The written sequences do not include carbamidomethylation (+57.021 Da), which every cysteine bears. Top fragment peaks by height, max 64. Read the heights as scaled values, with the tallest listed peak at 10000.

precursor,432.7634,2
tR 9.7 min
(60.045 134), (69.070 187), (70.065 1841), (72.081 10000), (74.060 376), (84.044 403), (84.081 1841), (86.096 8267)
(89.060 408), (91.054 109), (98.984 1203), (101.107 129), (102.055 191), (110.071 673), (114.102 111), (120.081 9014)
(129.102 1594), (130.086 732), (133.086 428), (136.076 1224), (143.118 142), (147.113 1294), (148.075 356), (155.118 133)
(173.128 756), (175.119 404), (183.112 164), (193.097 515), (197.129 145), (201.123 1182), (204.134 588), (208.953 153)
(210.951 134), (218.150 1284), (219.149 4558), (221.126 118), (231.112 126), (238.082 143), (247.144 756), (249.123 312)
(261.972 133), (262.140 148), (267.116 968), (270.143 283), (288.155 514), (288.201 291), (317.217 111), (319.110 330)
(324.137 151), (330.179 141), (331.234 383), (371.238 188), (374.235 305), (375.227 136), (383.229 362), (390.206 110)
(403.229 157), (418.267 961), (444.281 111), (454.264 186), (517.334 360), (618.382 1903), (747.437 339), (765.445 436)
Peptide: VFTVSLAK
Assignment confidence: confident, 99%
Modifications: none
Formula: C41H69N9O11
Theoretical neutral mass: 863.5117 Da
Share of listed intensity explained: 78%
Bonds covered: 7 of 7
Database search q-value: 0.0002
Order not shown by the fragments: none
Explained peaks:
72.081  Imm-V
120.081  Imm-F
86.096  Imm-L/I
219.149  a2
618.382  y6
84.081  Imm-K-NH3
129.102  y1-H2O
147.113  y1
218.150  y2
201.123  y2-NH3
418.267  y4
247.144  b2
130.086  y1-NH3
288.155  TVS internal
765.445  y7
331.234  y3
74.060  Imm-T
383.229  y7 2+
517.334  y5
747.437  y7-H2O
249.123  FT internal
270.143  TVS-H2O internal
330.179  b3-H2O
60.045  Imm-S
101.107  Imm-K
231.112  FT-H2O internal
221.126  FT-CO internal

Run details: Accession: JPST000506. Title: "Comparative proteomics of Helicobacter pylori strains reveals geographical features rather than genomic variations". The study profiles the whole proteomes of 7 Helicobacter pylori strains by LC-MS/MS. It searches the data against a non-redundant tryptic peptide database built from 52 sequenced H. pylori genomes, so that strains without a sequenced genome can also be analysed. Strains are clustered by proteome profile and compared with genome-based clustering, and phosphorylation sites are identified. Sample details: organism: Helicobacter pylori. The digestion used trypsin.